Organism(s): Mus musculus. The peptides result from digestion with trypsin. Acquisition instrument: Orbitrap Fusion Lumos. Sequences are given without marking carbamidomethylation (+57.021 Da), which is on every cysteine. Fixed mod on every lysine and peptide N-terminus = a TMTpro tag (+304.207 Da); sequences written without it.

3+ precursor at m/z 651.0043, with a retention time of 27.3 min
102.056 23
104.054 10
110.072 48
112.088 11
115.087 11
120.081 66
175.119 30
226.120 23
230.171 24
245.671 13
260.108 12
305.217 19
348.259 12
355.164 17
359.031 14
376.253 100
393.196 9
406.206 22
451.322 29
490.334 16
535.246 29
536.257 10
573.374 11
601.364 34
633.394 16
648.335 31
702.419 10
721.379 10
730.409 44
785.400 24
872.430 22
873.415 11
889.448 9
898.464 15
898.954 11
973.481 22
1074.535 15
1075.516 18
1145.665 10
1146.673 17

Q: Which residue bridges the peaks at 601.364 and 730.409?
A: Observed difference: 129.045. Matching residue: glutamate (E). Residue mass: 129.043.

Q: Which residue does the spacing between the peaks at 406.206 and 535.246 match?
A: It works out to 129.040, which fits glutamate (E) (residue mass 129.043).

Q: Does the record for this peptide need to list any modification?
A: No modification to report.

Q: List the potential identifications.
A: APQEFTTSHLESGSR
Reliability: almost certain, 99%
Lower-ranked matches: nothing close

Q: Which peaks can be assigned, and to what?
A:
b1 376.253
F immonium 120.081
H immonium 110.072
b4 730.409
b3 601.364
y6 648.335
y1 175.119
y5 535.246
y7 785.400
E immonium 102.056
int PQ 226.120
y4 406.206
y9 973.481
y8 872.430
intact tag 305.217
int PQE 355.164
y10 1074.535
a1 348.259
R-NH3 immonium 112.088
a3 573.374
a4 702.419
y7 2+ 393.196